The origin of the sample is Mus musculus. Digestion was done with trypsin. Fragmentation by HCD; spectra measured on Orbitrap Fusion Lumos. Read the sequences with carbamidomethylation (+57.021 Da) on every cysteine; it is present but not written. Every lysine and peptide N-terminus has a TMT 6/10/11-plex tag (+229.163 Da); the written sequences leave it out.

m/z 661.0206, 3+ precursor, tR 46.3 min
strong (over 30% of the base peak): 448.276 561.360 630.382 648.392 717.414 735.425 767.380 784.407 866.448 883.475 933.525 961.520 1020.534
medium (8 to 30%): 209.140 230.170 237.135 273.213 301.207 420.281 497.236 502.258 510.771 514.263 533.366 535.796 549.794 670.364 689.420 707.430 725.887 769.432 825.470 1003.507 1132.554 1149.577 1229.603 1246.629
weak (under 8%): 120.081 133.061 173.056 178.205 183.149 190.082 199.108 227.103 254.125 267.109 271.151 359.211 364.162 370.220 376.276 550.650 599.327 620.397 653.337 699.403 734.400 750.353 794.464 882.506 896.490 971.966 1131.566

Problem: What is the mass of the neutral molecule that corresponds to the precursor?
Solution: 1980.040 Da, where the mass equals 3 times (m/z − 1.00728).

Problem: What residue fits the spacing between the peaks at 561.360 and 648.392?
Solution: The observed gap, 87.032, agrees with the residue mass of serine (S), 87.032.

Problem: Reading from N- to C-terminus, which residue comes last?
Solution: N, that is, asparagine.

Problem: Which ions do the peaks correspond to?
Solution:
  120.081 imm(F)
  133.061 y1
  173.056 y2-NH3
  190.082 y2
  199.108 int(PE-CO)
  209.140 int(HV-CO)
  227.103 int(PE)
  230.170 whole tag
  237.135 int(HV)
  267.109 int(EH)
  271.151 int(NR)
  273.213 a1
  301.207 b1
  364.162 int(PEH)
  370.220 int(VNR)
  420.281 a2
  448.276 b2
  497.236 y5-NH3
  502.258 y9-NH3++
  510.771 y9++
  514.263 y5
  533.366 a3
  549.794 b8++
  561.360 b3
  599.327 b9++
  620.397 a4
  630.382 b4-H2O
  648.392 b4
  653.337 y6-NH3
  670.364 y6
  707.430 a5
  717.414 b5-H2O
  725.887 b11-NH3++
  734.400 b11++
  735.425 b5
  784.407 y7
  866.448 y8-NH3
  883.475 y8
  896.490 b14++
  933.525 a7
  961.520 b7
  1003.507 y9-NH3
  1020.534 y9
  1131.566 y10-H2O
  1132.554 y10-NH3
  1149.577 y10
  1229.603 y11-NH3
  1246.629 y11

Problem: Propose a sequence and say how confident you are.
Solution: AFLSSPEHVNRPINGN (0.99)

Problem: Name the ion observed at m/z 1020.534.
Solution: The peak at m/z 1020.534 comes from y9, that is, the last 9 residues (HVNRPINGN), charge 1+.

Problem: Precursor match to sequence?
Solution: Calculation gives m/z 661.0199, hence an error of +1.0 ppm.